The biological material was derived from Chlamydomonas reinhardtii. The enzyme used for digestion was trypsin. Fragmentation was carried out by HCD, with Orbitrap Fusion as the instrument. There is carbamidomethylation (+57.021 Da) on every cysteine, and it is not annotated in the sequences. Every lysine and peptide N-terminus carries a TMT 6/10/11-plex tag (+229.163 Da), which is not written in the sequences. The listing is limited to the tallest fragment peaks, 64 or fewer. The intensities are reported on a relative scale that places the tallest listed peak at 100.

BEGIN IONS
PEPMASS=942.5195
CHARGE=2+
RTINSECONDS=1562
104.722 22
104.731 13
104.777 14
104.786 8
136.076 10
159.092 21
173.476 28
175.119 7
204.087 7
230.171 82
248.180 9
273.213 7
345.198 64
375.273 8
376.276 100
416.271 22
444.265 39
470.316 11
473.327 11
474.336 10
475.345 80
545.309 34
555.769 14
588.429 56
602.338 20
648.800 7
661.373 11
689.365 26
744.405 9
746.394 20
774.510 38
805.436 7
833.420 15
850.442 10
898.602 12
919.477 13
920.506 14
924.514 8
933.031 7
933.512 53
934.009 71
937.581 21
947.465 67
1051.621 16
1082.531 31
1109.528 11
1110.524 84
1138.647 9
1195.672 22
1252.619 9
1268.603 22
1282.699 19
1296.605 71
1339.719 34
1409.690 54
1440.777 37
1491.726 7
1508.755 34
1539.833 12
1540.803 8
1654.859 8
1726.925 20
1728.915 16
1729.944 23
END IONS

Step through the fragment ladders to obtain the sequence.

The precursor m/z of 942.5195 at charge 2+ translates to a neutral mass of 1883.024 Da.

y ladder, read from the C-terminal end, beginning with water plus a proton (19.018):
y1 376.276: +357.258 = K(+229.16)
y2 475.345: +99.069 = V
y3 588.429: +113.084 = L/I
y4 774.510: +186.081 = W
y5 937.581: +163.071 = Y
y6 1051.621: +114.040 = N
y7 1138.647: +87.026 = S
y8 1195.672: +57.025 = G
y9 1282.699: +87.027 = S
y10 1339.719: +57.020 = G
y11 1440.777: +101.058 = T
y12 1539.833: +99.056 = V
Remainder from the last y ion to MH+: 344.20 = D with the terminal +229.16

b series, read from the N-terminus, beginning at a proton (1.007):
b1 345.198: +344.191 = D with the terminal +229.16
b2 444.265: +99.067 = V
b3 545.309: +101.044 = T
b4 602.338: +57.029 = G
b5 689.365: +87.027 = S
b6 746.394: +57.029 = G
b7 833.420: +87.026 = S
b8 947.465: +114.045 = N
b9 1110.524: +163.059 = Y
b10 1296.605: +186.081 = W
b11 1409.690: +113.085 = L/I
b12 1508.755: +99.065 = V
Subtract the last b ion from the whole peptide (MH+, less water): 357.27 = K(+229.16)

We match the spectrum to DVTGSGSNYWIVK, calculated mass 1883.019 Da. Telling L from I takes more than these masses.

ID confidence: 0.99
Explained peaks:
- immonium Y, 136.076
- immonium W, 159.092
- tag ion, 230.171
- b(1), 345.198
- y(1), 376.276
- a(2), 416.271
- b(2), 444.265
- y(2), 475.345
- b(3), 545.309
- y(3), 588.429
- b(4), 602.338
- a(5), 661.373
- b(5), 689.365
- b(6), 746.394
- y(4), 774.510
- b(7), 833.420
- p-H2O^2, 933.512
- p-NH3^2, 934.009
- y(5), 937.581
- b(8), 947.465
- y(6), 1051.621
- a(9), 1082.531
- b(9), 1110.524
- y(7), 1138.647
- y(8), 1195.672
- y(9), 1282.699
- b(10), 1296.605
- y(10), 1339.719
- b(11), 1409.690
- y(11), 1440.777
- b(12)-NH3, 1491.726
- b(12), 1508.755
- y(12), 1539.833